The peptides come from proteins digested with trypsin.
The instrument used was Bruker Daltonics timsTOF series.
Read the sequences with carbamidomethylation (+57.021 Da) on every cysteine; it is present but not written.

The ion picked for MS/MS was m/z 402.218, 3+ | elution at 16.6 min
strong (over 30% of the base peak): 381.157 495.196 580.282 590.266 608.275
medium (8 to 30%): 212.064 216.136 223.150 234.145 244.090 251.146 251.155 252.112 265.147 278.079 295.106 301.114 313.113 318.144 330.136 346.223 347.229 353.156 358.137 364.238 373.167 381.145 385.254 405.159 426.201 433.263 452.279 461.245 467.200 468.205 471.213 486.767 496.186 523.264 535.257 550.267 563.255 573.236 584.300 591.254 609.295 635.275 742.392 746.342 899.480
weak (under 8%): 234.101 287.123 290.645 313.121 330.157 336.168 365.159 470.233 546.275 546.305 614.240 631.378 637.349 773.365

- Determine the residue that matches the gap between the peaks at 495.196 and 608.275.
  The observed gap, 113.079, agrees with the residue mass of leucine or isoleucine (L/I), 113.084.

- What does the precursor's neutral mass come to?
  Neutral mass: 1203.632 Da; formula: (m/z − 1.00728) × 3.

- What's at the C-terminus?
  Lysine, symbol K.

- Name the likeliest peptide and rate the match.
  HGGENIHIISK - almost certain

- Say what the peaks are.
  608.275 b6
495.196 b5
381.157 b4
580.282 a6
590.266 b6-H2O
591.254 b6-NH3
364.238 IHI internal
347.229 y3
252.112 b3
353.156 a4
216.136 y2-H2O
467.200 a5
301.114 GEN internal
373.167 b7^2+
234.145 y2
358.137 GGEN internal
234.101 b3-H2O

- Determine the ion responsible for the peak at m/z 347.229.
  Ion y3 is the peak at m/z 347.229: the last 3 residues (ISK), charge 1+.

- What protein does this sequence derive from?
  Pyruvate kinase I (pykF, P0AD62, Escherichia coli), residues 210 to 220.